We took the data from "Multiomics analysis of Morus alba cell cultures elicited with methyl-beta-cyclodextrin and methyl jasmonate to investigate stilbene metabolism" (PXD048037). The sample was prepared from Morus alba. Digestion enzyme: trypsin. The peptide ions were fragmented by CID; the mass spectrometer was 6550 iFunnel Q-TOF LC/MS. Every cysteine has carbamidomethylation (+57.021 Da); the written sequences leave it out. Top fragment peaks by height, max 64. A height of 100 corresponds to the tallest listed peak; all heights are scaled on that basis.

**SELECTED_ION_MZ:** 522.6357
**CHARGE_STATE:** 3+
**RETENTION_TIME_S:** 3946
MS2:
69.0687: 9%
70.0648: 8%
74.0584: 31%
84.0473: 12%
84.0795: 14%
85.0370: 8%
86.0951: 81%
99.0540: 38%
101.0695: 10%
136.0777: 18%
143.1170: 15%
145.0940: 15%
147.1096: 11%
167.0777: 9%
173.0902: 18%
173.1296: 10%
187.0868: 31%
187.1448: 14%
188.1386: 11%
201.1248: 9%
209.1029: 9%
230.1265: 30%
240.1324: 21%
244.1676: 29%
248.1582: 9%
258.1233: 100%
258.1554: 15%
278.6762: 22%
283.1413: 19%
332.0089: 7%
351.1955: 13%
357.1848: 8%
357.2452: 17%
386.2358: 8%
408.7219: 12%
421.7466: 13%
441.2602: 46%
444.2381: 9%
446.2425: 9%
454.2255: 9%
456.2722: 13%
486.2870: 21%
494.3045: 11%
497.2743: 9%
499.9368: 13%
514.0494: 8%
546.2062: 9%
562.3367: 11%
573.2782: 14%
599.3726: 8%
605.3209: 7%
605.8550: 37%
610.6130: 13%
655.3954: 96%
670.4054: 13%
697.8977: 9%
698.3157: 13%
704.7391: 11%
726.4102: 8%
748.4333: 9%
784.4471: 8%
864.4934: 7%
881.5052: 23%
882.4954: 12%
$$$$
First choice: ATLGLTQPNAIELPK
P(correct): 99%
Chemical formula: C70H120N18O22
Theoretical neutral mass: 1564.8825 Da
Share of listed intensity explained: 25%
Cleavages seen: 9 of 14
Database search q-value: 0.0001
From protein: Leucine aminopeptidase 3 (L484_002874, W9RX96)
Position in protein: 61-75
Neutral mass: 1564.885 Da
Peak labels: y1 147.1096, y1 2+ 74.0584, y3 357.2452, y4 486.2870, y5 599.3726, y6 670.4054, y7 784.4471, y8 881.5052, b2 173.0902, b5 456.2722, a2 145.0940, P immonium 70.0648, K-NH3 immonium 84.0795, L/I immonium 86.0951, Q immonium 101.0695